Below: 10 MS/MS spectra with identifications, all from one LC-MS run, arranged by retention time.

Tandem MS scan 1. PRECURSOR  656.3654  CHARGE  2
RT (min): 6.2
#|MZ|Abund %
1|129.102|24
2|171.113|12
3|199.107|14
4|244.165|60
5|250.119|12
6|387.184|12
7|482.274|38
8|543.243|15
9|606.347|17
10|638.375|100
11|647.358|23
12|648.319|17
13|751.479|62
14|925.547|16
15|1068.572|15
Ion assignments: 244.17 = y2 +PK; 751.48 = y7; 925.55 = y9 +SS; 199.11 = b2 +TP; 387.18 = b4 +ST; 1068.57 = b11; 129.10 = y1-H2O; 543.24 = b6-H2O; 171.11 = a2; 647.36 = precursor-H2O^2
Peptide call: TPSTSSPPGKKPK
Match probability: 90%
Other contenders: none in contention
Modified residues: none
Monoisotopic mass: 1310.7194 Da
Cleavages seen: 4 of 12
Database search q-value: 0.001
Precursor neutral mass: 1310.716 Da

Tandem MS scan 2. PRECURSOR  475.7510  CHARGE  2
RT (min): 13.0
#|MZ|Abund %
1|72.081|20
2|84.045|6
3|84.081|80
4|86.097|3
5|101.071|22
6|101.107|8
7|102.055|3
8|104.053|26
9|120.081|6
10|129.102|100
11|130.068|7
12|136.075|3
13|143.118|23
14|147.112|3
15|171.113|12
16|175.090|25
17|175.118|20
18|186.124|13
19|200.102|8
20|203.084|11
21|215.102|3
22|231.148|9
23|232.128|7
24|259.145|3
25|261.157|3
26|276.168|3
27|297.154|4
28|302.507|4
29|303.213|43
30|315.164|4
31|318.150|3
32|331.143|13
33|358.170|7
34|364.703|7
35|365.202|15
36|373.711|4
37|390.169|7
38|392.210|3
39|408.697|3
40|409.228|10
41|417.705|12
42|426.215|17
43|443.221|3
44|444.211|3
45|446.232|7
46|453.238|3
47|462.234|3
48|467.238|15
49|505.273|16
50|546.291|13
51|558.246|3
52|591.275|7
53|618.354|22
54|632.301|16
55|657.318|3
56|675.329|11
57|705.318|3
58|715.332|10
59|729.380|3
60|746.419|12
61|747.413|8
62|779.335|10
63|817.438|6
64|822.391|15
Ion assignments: 232.13 = y2 +NV; 546.29 = y5 +GKE; 675.33 = y6 +E; 822.39 = y7 +F; 276.17 = b2 +KF; 462.23 = b4 +EG; 215.10 = y2-NH3; 657.32 = y6-H2O; 259.15 = b2-NH3; 408.70 = b7-NH3^2; 101.11 = a1; 467.24 = precursor-NH3^2; 72.08 = imm. V; 84.05 = imm. E-H2O; 84.08 = imm. K-NH3; 102.06 = imm. E; 120.08 = imm. F
Peptide call: KFEGKENV
Match probability: 85%
Other contenders: none in contention
Modified residues: none
Monoisotopic mass: 949.4869 Da
Cleavages seen: 5 of 7
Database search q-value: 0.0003
Precursor neutral mass: 949.487 Da

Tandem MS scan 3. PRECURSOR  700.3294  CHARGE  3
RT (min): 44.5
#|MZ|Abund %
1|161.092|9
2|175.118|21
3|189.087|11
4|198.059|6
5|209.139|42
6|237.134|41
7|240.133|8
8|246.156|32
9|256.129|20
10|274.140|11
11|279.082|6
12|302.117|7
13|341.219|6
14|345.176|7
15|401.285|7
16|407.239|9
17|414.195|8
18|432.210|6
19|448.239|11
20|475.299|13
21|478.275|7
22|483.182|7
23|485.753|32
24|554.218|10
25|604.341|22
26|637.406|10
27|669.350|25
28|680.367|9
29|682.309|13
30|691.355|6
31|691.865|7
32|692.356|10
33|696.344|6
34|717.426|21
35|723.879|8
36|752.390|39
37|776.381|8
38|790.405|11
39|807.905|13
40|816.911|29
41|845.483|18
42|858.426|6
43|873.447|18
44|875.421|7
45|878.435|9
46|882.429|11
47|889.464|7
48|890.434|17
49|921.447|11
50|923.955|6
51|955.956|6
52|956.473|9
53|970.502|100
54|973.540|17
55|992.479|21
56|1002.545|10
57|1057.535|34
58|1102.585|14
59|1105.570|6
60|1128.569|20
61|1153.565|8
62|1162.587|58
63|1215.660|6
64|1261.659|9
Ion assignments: 175.12 = y1 +R; 475.30 = y4 +ATK; 604.34 = y5 +E; 717.43 = y6 +L; 845.48 = y7 +Q; 973.54 = y8 +Q; 1102.59 = y9 +E; 1215.66 = y10 +L; 680.37 = y12^2 +GS; 723.88 = y13^2 +S; 752.39 = y14^2 +G; 816.91 = y15^2 +E; 890.43 = y16^2 +M[Oxidation]; 955.96 = y17^2 +M; 189.09 = b2 +TS; 807.91 = y15-H2O^2; 858.43 = y16-CH4SO^2; 923.96 = y17-CH4SO^2; 302.12 = b3-H2O; 161.09 = a2; 345.18 = internal-SGSL
Peptide call: TSMM[Oxidation]EGSGSLEQQLEATKR
Match probability: 95%
Other contenders: none in contention
Modified residues: oxidation on M4
Monoisotopic mass: 2097.9671 Da
Cleavages seen: 14 of 18
Precursor neutral mass: 2097.966 Da

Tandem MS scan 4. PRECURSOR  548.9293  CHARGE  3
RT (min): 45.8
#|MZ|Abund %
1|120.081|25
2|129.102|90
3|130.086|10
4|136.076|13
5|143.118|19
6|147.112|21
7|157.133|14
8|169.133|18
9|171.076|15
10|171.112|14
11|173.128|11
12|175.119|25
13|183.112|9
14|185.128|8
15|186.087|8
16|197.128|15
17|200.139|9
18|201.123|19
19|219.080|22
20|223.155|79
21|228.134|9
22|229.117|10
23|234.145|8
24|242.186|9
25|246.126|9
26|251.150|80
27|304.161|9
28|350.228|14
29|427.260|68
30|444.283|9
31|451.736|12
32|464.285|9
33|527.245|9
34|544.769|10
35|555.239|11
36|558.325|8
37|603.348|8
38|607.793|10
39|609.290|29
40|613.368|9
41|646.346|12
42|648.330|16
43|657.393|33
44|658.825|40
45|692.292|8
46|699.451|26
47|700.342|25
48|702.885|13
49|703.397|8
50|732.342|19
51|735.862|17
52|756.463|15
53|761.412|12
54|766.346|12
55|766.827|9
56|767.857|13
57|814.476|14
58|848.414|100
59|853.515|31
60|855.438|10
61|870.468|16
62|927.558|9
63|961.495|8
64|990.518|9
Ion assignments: 147.11 = y1 +K; 234.15 = y2 +S; 603.35 = y5 +QIQ; 607.79 = y10^2; 766.35 = y13^2 +DAM; 229.12 = b2 +ID; 129.10 = y1-H2O; 130.09 = y1-NH3; 201.12 = a2
Peptide call: IDAMHDEVMQIQSK
Match probability: 90%
Other contenders: none in contention
Modified residues: none
Monoisotopic mass: 1643.7647 Da
Cleavages seen: 6 of 13
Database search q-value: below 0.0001
Precursor neutral mass: 1643.766 Da

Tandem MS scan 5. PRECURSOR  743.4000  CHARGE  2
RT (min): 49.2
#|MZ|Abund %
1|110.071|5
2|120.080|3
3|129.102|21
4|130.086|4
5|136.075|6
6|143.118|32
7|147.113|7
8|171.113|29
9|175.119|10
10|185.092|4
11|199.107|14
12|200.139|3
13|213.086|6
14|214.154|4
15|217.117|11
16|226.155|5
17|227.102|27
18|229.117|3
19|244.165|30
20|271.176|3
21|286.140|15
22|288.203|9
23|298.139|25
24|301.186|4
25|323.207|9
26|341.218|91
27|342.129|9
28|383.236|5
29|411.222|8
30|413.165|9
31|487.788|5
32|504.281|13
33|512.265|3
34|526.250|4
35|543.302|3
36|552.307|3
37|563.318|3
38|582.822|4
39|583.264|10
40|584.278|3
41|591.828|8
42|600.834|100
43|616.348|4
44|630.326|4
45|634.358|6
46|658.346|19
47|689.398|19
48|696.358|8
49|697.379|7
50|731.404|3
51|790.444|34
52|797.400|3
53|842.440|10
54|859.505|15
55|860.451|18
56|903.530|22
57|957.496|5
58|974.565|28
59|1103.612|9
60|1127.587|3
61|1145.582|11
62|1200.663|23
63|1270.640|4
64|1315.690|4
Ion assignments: 147.11 = y1 +K; 244.17 = y2 +P; 341.22 = y3 +P; 504.28 = y4 +Y; 689.40 = y6 +GK; 790.44 = y7 +T; 903.53 = y8 +L; 974.57 = y9 +A; 487.79 = y9^2; 1103.61 = y10 +E; 552.31 = y10^2; 1200.66 = y11 +P; 600.83 = y11^2; 1315.69 = y12 +D; 658.35 = y12^2; 171.11 = b2 +GL; 286.14 = b3 +D; 696.36 = b7; 797.40 = b8 +T; 1145.58 = b11 +GKY; 129.10 = y1-H2O; 130.09 = y1-NH3; 226.16 = y2-H2O; 323.21 = y3-H2O; 543.30 = y10-H2O^2; 591.83 = y11-H2O^2; 143.12 = a2; 185.09 = internal-DP-CO; 199.11 = internal-PE-CO; 213.09 = internal-DP; 227.10 = internal-PE; 229.12 = internal-LD; 298.14 = internal-PEA; 342.13 = internal-DPE; 411.22 = internal-PEAL; 413.17 = internal-DPEA; 136.08 = imm. Y
Peptide call: GLDPEALTGKYPPK
Match probability: 99%
Other contenders: none in contention
Modified residues: none
Monoisotopic mass: 1484.7875 Da
Cleavages seen: 11 of 13
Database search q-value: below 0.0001
Precursor neutral mass: 1484.785 Da

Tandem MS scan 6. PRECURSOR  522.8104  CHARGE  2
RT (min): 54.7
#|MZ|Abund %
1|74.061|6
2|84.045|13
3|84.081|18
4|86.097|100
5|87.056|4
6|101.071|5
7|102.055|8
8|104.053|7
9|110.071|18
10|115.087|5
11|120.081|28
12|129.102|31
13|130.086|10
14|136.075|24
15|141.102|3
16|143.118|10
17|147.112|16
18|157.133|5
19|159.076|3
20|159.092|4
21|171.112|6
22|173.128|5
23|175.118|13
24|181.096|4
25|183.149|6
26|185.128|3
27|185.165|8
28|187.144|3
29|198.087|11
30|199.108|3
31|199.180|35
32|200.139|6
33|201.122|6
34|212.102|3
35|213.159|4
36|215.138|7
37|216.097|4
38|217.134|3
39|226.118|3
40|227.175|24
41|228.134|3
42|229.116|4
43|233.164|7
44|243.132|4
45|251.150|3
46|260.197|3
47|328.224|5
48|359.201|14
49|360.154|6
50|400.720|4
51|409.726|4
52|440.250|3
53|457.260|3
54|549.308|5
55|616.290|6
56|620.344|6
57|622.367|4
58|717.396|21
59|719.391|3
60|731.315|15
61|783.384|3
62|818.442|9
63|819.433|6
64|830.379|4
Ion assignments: 147.11 = y1 +K; 549.31 = y5; 620.34 = y6 +A; 717.40 = y7 +P; 359.20 = y7^2; 818.44 = y8 +T; 409.73 = y8^2; 227.18 = b2 +LL; 328.22 = b3 +T; 129.10 = y1-H2O; 130.09 = y1-NH3; 400.72 = y8-H2O^2; 457.26 = y9-H2O^2; 199.18 = a2; 159.08 = internal-GT; 171.11 = internal-TP-CO; 181.10 = internal-TP-H2O; 187.14 = internal-LT-CO; 199.11 = internal-TP; 215.14 = internal-LT; 226.12 = internal-PAG; 440.25 = internal-PAGTL; 74.06 = imm. T; 84.08 = imm. K-NH3; 86.10 = imm. L/I; 104.05 = imm. M
Peptide call: LLTPAGTLMK
Match probability: 99%
Other contenders: none in contention
Modified residues: none
Monoisotopic mass: 1043.6049 Da
Cleavages seen: 5 of 9
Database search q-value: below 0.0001
Precursor neutral mass: 1043.606 Da

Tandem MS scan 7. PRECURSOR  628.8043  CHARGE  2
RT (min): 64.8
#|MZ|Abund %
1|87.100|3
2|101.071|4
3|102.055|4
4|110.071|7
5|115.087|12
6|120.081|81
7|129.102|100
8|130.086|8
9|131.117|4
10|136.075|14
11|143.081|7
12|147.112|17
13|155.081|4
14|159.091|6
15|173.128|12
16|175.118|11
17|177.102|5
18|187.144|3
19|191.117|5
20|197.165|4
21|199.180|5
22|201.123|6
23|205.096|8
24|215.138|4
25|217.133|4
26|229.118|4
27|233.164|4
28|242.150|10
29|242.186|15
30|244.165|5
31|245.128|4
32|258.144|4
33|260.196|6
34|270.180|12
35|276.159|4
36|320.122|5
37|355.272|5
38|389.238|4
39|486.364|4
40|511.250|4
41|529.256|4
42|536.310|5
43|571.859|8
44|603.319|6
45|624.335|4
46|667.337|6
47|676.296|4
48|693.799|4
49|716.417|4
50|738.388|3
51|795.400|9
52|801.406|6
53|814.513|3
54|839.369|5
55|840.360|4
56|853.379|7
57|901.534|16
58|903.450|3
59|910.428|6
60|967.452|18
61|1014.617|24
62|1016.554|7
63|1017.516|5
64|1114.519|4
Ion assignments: 147.11 = y1 +K; 276.16 = y2 +E; 389.24 = y3 +I; 536.31 = y4 +F; 667.34 = y5 +M; 738.39 = y6 +A; 795.40 = y7 +G; 910.43 = y8 +D; 967.45 = y9 +G; 1114.52 = y10 +F; 143.08 = b2 +AA; 129.10 = y1-H2O; 130.09 = y1-NH3; 258.14 = y2-H2O; 115.09 = a2; 320.12 = internal-FGD; 102.06 = imm. E; 120.08 = imm. F
Peptide call: AAFGDGAMFIEK
Match probability: 99%
Other contenders: none in contention
Modified residues: none
Monoisotopic mass: 1255.5907 Da
Cleavages seen: 10 of 11
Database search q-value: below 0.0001
Precursor neutral mass: 1255.594 Da
Likely interfering peptide: IKLSVNDLIIK/2 at m/z 628.40, with 242.19 = b2; 260.20 = y2; 355.27 = b3; 486.36 = y4; 901.53 = y8; 1014.62 = y9

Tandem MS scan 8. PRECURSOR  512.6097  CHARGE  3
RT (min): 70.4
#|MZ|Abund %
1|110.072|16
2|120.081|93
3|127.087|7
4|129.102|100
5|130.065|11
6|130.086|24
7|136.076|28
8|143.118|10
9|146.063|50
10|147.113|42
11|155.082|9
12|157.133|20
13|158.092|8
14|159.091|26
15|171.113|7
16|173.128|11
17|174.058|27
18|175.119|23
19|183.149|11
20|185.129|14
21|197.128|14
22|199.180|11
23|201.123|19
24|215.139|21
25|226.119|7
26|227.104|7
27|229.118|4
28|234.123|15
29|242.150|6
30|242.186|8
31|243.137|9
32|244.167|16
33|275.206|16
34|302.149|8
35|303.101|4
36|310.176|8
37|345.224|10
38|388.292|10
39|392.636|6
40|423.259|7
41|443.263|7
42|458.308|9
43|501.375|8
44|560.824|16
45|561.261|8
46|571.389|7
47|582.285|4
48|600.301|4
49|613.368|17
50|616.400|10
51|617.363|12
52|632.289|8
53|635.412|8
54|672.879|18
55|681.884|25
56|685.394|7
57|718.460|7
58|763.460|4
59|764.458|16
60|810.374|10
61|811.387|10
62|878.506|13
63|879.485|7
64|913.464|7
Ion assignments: 147.11 = y1 +K; 275.21 = y2 +K; 388.29 = y3 +L; 501.38 = y4 +L; 616.40 = y5 +D; 878.51 = y7 +DF; 560.82 = y9^2 +NK; 617.36 = y10^2 +I; 681.88 = y11^2 +E; 174.06 = b1 +[Acetyl]-M; 303.10 = b2 +E; 129.10 = y1-H2O; 130.09 = y1-NH3; 672.88 = y11-H2O^2; 146.06 = a1; 120.08 = imm. F
Peptide call: [Acetyl]-MEINKDFDLLKK
Match probability: 99%
Other contenders: none in contention
Modified residues: acetylation on the N-terminus
Monoisotopic mass: 1534.8065 Da
Cleavages seen: 9 of 11
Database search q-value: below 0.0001
Precursor neutral mass: 1534.807 Da

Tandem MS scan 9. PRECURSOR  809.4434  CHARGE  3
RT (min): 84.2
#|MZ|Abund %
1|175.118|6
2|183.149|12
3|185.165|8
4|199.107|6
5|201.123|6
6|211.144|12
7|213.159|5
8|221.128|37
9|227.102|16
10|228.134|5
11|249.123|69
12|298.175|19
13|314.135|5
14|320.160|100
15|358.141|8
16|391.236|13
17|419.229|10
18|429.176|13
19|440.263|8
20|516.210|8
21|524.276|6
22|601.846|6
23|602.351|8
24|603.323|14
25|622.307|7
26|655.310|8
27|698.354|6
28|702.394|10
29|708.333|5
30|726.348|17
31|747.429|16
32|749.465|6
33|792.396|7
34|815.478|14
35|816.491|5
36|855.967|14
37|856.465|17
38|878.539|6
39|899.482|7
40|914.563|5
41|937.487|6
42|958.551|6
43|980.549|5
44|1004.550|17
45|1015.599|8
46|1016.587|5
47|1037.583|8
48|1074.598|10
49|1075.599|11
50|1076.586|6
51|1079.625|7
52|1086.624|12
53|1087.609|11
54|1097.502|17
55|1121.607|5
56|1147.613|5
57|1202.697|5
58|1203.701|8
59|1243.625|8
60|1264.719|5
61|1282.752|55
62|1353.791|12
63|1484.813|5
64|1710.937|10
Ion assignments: 440.26 = y4; 603.32 = y5 +Y; 702.39 = y6 +V; 815.48 = y7 +L; 1015.60 = y9 +TV; 1086.62 = y10 +A; 1282.75 = y12 +PV; 1353.79 = y13 +A; 1484.81 = y14 +M; 1710.94 = y16 +PE; 855.97 = y16^2; 899.48 = y17^2 +S; 1004.55 = y19^2 +PL; 249.12 = b2 +TF; 320.16 = b3 +A; 419.23 = b4 +V; 221.13 = a2; 391.24 = a4; 183.15 = internal-PL-CO; 185.17 = internal-VL-CO; 199.11 = internal-PE-CO; 201.12 = internal-LS; 211.14 = internal-PL; 213.16 = internal-VL; 227.10 = internal-PE; 298.18 = internal-PLS; 314.14 = internal-SPE; 358.14 = internal-PEM; 655.31 = internal-PLSPEM; 856.47 = y16^2+i
Peptide call: TFAVPLSPEMAPVATVLVYHVGK
Match probability: 99%
Other contenders: none in contention
Modified residues: none
Monoisotopic mass: 2425.3079 Da
Cleavages seen: 14 of 22
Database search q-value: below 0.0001
Precursor neutral mass: 2425.308 Da

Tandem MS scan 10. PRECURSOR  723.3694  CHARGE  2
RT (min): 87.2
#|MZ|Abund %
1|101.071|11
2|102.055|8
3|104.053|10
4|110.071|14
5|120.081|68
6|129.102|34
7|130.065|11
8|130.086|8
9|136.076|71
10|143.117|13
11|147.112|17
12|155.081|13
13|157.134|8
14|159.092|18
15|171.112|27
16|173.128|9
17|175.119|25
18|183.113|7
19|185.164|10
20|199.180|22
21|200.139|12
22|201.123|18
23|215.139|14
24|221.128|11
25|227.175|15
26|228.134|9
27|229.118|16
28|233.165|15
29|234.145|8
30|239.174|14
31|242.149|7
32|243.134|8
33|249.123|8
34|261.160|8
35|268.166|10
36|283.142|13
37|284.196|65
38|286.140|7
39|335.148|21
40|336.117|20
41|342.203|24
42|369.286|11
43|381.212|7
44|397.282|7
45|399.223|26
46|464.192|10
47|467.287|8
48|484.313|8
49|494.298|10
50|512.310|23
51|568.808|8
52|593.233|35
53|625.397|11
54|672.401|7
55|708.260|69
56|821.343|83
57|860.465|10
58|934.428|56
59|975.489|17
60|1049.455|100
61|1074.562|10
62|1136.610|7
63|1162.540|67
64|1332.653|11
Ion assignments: 175.12 = y1 +R; 335.15 = y2 +C[Carbamidomethyl]; 464.19 = y3 +E; 593.23 = y4 +E; 708.26 = y5 +D; 821.34 = y6 +L; 934.43 = y7 +L; 1049.46 = y8 +D; 1162.54 = y9 +L; 1332.65 = y11 +GI; 171.11 = b2 +LG; 284.20 = b3 +I; 397.28 = b4 +L; 512.31 = b5 +D; 625.40 = b6 +L; 494.30 = b5-H2O; 143.12 = a2; 369.29 = a4; 484.31 = a5; 199.18 = internal-IL-CO; 201.12 = internal-LD-CO; 227.18 = internal-IL; 229.12 = internal-LD; 342.20 = internal-ILD; 399.22 = internal-GILD; 102.06 = imm. E
Peptide call: LGILDLLDEEC[Carbamidomethyl]R
Match probability: 99%
Other contenders: none in contention
Modified residues: carbamidomethylation on C11
Monoisotopic mass: 1444.7232 Da
Cleavages seen: 11 of 11
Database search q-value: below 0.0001
Precursor neutral mass: 1444.724 Da

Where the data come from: Sample organism: Nasonia vitripennis. Protein cleavage by trypsin. Data acquired on Q Exactive HF.